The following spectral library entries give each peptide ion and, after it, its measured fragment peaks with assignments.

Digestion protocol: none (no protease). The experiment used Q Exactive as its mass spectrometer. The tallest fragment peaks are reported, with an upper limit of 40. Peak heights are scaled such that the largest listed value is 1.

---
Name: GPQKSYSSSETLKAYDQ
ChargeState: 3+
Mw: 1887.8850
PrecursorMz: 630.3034
mzs: [147.077, 155.082, 185.056, 187.144, 199.071, 207.113, 217.082, 223.107, 226.118, 227.066, 240.134, 242.186, 244.093, 249.108, 262.103, 283.140, 411.236, 414.271, 476.288, 478.229, 498.266, 624.300, 643.321, 692.359, 730.352, 732.870, 737.382, 748.365, 820.951, 822.906, 835.396, 838.430, 871.914, 895.451, 922.425, 967.473, 1036.494, 1051.470, 1054.504, 1265.604]
intensities: [0.856, 0.299, 0.237, 0.224, 0.123, 0.111, 0.216, 0.411, 0.346, 0.113, 0.228, 0.217, 0.277, 0.126, 0.645, 0.316, 0.287, 0.132, 0.106, 0.462, 0.123, 1.000, 0.106, 0.490, 0.112, 0.227, 0.568, 0.387, 0.195, 0.390, 0.250, 0.698, 0.252, 0.125, 0.268, 0.333, 0.106, 0.272, 0.221, 0.250]
annotation: ["y1", "b2", null, null, "int SE-18", null, "int SE", null, "int PQ", null, null, "int LK", "y2-18", null, "y2", "b3", "b4", "int TLKA", "int LKAY", "int KAYD", "b5", "y5", "b6-18", null, "b7-18", "b14(2+)", "y6", "b7", null, null, "b8", "y7", "b16(2+)", null, "b9", "y8", "y9-18", "b10", "y9", "b12"]
Reliability: firm

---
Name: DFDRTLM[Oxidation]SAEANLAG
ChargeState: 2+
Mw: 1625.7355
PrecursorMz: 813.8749
mzs: [141.103, 148.367, 168.065, 169.097, 186.087, 249.127, 268.166, 284.527, 297.118, 417.217, 462.287, 482.712, 488.765, 518.231, 539.287, 592.264, 684.791, 740.841, 742.649, 748.351, 895.399, 930.151, 1053.465, 1078.571, 1096.582, 1165.648, 1181.670, 1182.518, 1208.653, 1209.669, 1253.543, 1367.594]
intensities: [0.147, 0.109, 0.181, 0.717, 0.185, 0.376, 0.359, 0.171, 0.178, 0.811, 0.185, 0.189, 0.191, 0.277, 0.197, 0.209, 0.221, 0.645, 0.275, 0.226, 0.770, 0.217, 0.232, 0.288, 0.232, 0.251, 0.859, 0.347, 0.282, 1.000, 0.272, 0.651]
annotation: [null, null, null, null, null, null, null, null, null, null, null, "b8-18(2+)", null, "b9-18(2+)", null, null, null, "b13(2+)", null, "b6", "b7", null, "b9", null, null, null, null, "b10", null, null, "b11", "b12"]
Reliability: firm

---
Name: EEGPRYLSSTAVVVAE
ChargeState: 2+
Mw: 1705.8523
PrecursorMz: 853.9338
mzs: [143.118, 148.061, 171.113, 171.150, 199.108, 199.144, 219.098, 227.103, 270.181, 318.166, 340.188, 542.757, 546.771, 551.762, 560.768, 569.270, 578.277, 582.287, 587.281, 596.285, 627.810, 631.823, 636.814, 645.820, 695.355, 732.331, 827.406, 845.422, 914.450, 1032.543, 1102.519, 1120.528, 1163.567, 1191.566, 1262.637, 1290.634, 1361.718, 1389.705, 1461.777, 1489.764]
intensities: [0.065, 0.233, 0.205, 0.053, 0.062, 0.124, 0.240, 0.165, 0.058, 0.080, 0.054, 0.282, 0.066, 0.371, 0.081, 0.086, 0.499, 0.059, 0.652, 0.480, 0.166, 0.075, 0.158, 0.368, 0.135, 0.181, 0.147, 0.066, 0.058, 0.068, 0.143, 0.081, 0.085, 1.000, 0.248, 0.858, 0.280, 0.556, 0.064, 0.066]
annotation: ["int AV-28", "y1", "int AV", "int VV-28", null, "int VV", "y2", null, "int AVV", "y3", null, null, null, "b10-18(2+)", "b10(2+)", "b5", null, null, "b11-18(2+)", "b11(2+)", null, null, "b12-18(2+)", "b12(2+)", "b13(2+)", "b6", "b7-18", "b7", null, null, "b10-18", "b10", "a11", "b11", "a12", "b12", null, "b13", null, null]
Reliability: firm

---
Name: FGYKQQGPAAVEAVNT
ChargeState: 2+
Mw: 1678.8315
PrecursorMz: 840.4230
mzs: [143.118, 171.113, 204.086, 214.119, 216.098, 226.118, 229.118, 234.109, 250.086, 257.124, 262.152, 300.155, 315.166, 333.177, 351.133, 371.193, 375.133, 408.188, 425.215, 510.770, 524.766, 536.246, 574.299, 606.304, 624.314, 638.820, 674.341, 752.374, 809.397, 977.488, 1002.444, 1048.519, 1070.453, 1088.464, 1112.466, 1147.598, 1243.563, 1276.636, 1347.679, 1446.744]
intensities: [0.146, 0.148, 0.131, 0.208, 0.732, 0.138, 0.149, 0.516, 1.000, 0.144, 0.127, 0.630, 0.233, 0.151, 0.140, 0.127, 0.170, 0.228, 0.160, 0.162, 0.785, 0.183, 0.238, 0.203, 0.482, 0.373, 0.586, 0.484, 0.237, 0.221, 0.180, 0.564, 0.515, 0.165, 0.163, 0.244, 0.200, 0.202, 0.379, 0.240]
annotation: ["int AV-28", "int AV", null, "int VN", "y2-18", "int GPA", "int VE", "y2", null, "int QQ", null, "int AVE", "y3-18", "y3", null, "int AAVE", null, null, null, null, "b10(2+)", null, "b11(2+)", "b5-18", "b5", "b12(2+)", "b13(2+)", "b6", "b7", "b9", null, "b10", null, null, null, "b11", null, "b12", "b13", "b14"]
Reliability: firm